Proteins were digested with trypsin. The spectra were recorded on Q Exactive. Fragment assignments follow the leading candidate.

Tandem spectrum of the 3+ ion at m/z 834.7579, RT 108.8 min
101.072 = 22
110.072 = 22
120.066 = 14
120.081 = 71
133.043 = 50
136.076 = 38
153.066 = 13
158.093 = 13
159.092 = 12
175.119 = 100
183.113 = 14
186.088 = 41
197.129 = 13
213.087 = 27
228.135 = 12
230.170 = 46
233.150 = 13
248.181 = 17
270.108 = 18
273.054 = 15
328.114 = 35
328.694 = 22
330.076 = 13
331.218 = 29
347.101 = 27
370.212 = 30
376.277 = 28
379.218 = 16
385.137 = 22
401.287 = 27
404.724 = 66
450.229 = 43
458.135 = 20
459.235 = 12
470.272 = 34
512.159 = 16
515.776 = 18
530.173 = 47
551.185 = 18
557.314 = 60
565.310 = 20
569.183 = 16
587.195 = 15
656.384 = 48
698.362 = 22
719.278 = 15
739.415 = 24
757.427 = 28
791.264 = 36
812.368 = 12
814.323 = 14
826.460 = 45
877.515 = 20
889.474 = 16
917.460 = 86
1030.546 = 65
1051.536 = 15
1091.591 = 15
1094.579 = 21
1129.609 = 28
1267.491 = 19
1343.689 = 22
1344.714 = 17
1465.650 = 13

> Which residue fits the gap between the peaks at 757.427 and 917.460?
Difference 160.033, in line with cysteine (C) with carbamidomethylation (residue mass 160.031).

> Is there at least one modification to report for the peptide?
Modified: yes (a TMT 6/10/11-plex tag on the N-terminus and carbamidomethylation on C6).

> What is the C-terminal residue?
T, that is, threonine.

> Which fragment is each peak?
120.066 y1 +T | 233.150 y2 +I | 331.218 b1 +(+229.16)-T | 557.314 b3 +PE | 656.384 b4 +V | 757.427 b5 +T | 917.460 b6 +C(+57.02) | 1030.546 b7 +L | 1129.609 b8 +V | 739.415 b5-H2O | 270.108 GPD internal | 328.114 PDD internal | 385.137 GPDD internal | 530.173 PDDSD internal | 101.072 Q immonium | 133.043 C(cam) immonium | 230.170 intact tag

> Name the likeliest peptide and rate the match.
(+229.16)-TPEVTC(+57.02)LVVDLGPDDSDVQIT
Estimated confidence: 99%
Also possible: none in contention

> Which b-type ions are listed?
b1, b3, b4, b5, b6, b7 and b8.

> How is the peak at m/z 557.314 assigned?
At m/z 557.314 the ion is b3, which denotes the first 3 residues (TPE), charge 1+.